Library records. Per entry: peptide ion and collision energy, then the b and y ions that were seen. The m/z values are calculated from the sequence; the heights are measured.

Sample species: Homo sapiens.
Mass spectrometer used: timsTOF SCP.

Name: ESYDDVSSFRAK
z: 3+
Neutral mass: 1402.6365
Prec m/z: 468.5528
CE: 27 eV
304.679(73) y5^2+
348.195(47) y6^2+
397.730(77) y7^2+
455.243(57) y8^2+
512.757(67) y9^2+
521.319(41) y4
594.288(63) y10^2+
608.352(59) y5
610.199(42) b5
637.804(100) y11^2+
695.383(94) y6
794.452(32) y7
909.479(15) y8
1024.506(16) y9

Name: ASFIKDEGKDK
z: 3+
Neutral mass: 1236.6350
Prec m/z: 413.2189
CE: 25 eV
346.167(75) y6^2+
390.235(44) y3
410.214(63) y7^2+
419.229(35) b4
447.256(35) y4
466.756(42) y8^2+
488.759(66) b9^2+
540.290(100) y9^2+
576.299(8) y5
583.806(75) y10^2+
662.351(39) b6
691.326(39) y6
791.393(20) b7
819.421(42) y7
932.505(40) y8

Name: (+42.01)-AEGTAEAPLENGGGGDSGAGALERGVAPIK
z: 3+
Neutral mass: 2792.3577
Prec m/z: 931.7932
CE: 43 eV
357.250(60) y3
401.167(53) b4
472.204(15) b5
601.246(79) b6
619.864(100) y13^2+
834.937(69) y19^2+
1097.067(47) y24^2+
1197.106(93) y26^2+

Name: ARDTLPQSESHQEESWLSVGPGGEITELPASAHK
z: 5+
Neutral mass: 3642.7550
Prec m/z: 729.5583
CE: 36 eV
284.172(35) y2
305.669(66) y6^2+
343.172(41) b3
355.209(33) y3
442.241(30) y4
444.220(18) b4
513.278(29) y5
557.304(30) b5
610.331(59) y6
611.794(23) b11^2+
654.357(24) b6
703.867(85) y14^2+
723.415(40) y7
732.378(48) y15^2+
740.345(48) b13^2+
781.912(38) y16^2+
782.416(44) b7
804.866(61) b14^2+
825.428(100) y17^2+
848.382(82) b15^2+
941.422(37) b16^2+
953.505(29) y9
997.964(36) b17^2+
998.490(12) b9
1041.480(23) b18^2+
1066.589(30) y10
1195.632(10) y11
1252.653(31) y12

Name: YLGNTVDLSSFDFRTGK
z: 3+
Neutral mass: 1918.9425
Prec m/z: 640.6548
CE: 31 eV
448.219(48) b4
608.352(40) y5
822.405(35) y15^2+
870.447(45) y7
957.479(100) y8
1044.511(30) y9

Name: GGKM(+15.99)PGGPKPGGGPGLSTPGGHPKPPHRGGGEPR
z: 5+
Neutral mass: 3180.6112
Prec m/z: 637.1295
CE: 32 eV
272.172(65) y2
390.181(56) b4
487.233(15) b5
530.276(74) y10^2+
642.850(69) y12^2+
711.379(32) y13^2+
739.890(87) y14^2+
768.401(49) y15^2+
816.927(72) y16^2+
910.967(100) y18^2+
962.492(66) y9
1094.541(6) b13

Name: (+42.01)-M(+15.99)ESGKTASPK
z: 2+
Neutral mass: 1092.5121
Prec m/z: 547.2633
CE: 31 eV
244.166(79) y2
331.198(48) y3
402.235(85) y4
503.282(69) y5
591.244(65) b5
692.292(70) b6
763.329(62) b7
850.361(100) b8

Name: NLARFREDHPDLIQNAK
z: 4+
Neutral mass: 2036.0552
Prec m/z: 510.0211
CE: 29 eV
332.193(41) y3
444.246(49) b7^2+
449.753(60) y8^2+
460.251(28) y4
501.759(100) b8^2+
570.289(66) b9^2+
573.336(44) y5
640.318(44) y11^2+
676.329(61) b11^2+
686.420(52) y6
801.446(54) y7

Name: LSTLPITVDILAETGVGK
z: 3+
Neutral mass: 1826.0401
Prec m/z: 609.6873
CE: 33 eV
461.272(90) y5
590.314(71) y6
625.392(100) b6
661.352(86) y7
774.436(59) y8
1166.703(35) b11

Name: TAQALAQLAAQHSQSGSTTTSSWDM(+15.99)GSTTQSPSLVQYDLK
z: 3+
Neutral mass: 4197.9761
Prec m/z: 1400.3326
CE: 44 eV
260.197(61) y2
375.224(98) y3
538.287(71) y4
666.346(51) y5
765.414(52) y6
1021.001(100) b21^2+
1062.583(60) y9
1123.518(85) y20^2+
1149.615(60) y10
1277.674(19) y11